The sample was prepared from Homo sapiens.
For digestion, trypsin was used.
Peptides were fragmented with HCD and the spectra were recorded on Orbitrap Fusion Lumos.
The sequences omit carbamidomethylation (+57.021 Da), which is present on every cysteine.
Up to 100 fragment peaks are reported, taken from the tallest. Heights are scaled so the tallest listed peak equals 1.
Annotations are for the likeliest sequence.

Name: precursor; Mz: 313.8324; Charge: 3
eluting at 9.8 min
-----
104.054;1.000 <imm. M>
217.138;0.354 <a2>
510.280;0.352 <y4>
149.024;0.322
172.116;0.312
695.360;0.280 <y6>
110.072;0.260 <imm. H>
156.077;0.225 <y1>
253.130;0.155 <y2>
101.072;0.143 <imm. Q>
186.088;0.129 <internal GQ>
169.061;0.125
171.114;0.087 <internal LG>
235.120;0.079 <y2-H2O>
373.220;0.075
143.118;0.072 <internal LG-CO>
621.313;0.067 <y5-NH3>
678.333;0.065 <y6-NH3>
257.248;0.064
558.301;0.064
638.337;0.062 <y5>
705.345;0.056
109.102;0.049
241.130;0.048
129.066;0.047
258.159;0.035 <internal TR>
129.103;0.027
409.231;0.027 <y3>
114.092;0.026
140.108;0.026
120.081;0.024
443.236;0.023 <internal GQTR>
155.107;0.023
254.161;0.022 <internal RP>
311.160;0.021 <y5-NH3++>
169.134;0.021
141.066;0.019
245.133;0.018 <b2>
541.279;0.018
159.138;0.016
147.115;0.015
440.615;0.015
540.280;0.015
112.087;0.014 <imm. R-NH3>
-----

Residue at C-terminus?
It is histidine (H).

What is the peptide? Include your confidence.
{"MLGQTRPH": "99%"}

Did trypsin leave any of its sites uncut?
None were missed.